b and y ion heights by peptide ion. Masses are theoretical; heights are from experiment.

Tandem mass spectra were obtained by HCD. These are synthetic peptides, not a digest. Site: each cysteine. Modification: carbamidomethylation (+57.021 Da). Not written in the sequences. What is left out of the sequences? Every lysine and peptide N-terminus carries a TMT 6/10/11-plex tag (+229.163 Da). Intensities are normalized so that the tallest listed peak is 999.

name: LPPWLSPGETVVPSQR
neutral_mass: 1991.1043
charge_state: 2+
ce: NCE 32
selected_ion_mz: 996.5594
productMz: [175.119,343.254,440.307,487.262,586.331,723.439,776.910,786.447,825.436,836.523,923.555,972.511,1069.564,1156.596,1269.680,1406.788,1455.759,1505.857,1552.812,1649.865]
relInt: [30,380,40,80,20,20,30,30,999,30,30,10,140,100,50,10,30,20,50,260]
ion: ["y1","b1","b2","y4","y5","b4","y14++","y7","y15++","b5","b6","y9","y10","y11","y12","b11","y13","b12","y14","y15"]

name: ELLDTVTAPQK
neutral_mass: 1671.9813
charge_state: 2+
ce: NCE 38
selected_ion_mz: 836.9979
productMz: [359.213,376.276,472.297,585.381,601.387,672.424,700.408,773.472,801.456,872.540,900.524,973.588,1001.572,1072.609,1088.615,1314.783]
relInt: [549,360,380,120,999,290,669,290,270,140,210,200,230,130,110,60]
ion: ["b1","y1","b2","b3","y3","y4","b4","y5","b5","y6","b6","y7","b7","b8","y8","y10"]

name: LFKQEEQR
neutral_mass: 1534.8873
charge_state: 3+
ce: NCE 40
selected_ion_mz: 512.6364
productMz: [175.119,303.178,343.254,424.294,432.220,488.323,490.323,523.793,552.845,561.263,597.327,617.366,681.395,1046.579,1193.648]
relInt: [989,999,380,450,210,340,160,90,529,70,300,380,280,30,30]
ion: ["y1","y2","b1","b3++","y3","b4++","b2","y6++","b5++","y4","y7++","b6++","b7++","y6","y7"]

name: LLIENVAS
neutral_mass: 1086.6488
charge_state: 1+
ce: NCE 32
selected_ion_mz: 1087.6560
productMz: [343.254,456.338,569.422,698.465,812.508,911.576,982.613]
relInt: [519,999,629,649,919,500,240]
ion: ["b1","b2","b3","b4","b5","b6","b7"]

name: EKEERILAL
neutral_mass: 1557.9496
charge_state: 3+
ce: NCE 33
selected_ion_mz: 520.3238
productMz: [132.102,203.139,358.739,359.213,423.260,487.782,585.408,600.879,678.916,714.451]
relInt: [363,381,127,73,999,472,200,327,109,472]
ion: ["y1","y2","b2++","b1","b3++","b4++","y5","y8++","b7++","y6"]

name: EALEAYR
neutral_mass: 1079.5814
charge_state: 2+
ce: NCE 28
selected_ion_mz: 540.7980
productMz: [175.119,338.182,359.213,409.219,430.250,538.262,543.334,651.346,672.377,722.383,743.414,906.477]
relInt: [639,50,190,669,120,70,220,90,999,260,839,370]
ion: ["y1","y2","b1","y3","b2","y4","b3","y5","b4","y6","b5","b6"]

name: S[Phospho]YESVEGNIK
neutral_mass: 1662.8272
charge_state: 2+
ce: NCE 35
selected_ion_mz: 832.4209
productMz: [376.276,397.169,489.360,603.403,660.424,689.274,789.467,888.535,975.567,1104.610,1267.673]
relInt: [999,200,300,140,589,100,420,100,250,80,110]
ion: ["y1","b1","y2","y3","y4","b3","y5","y6","y7","y8","y9"]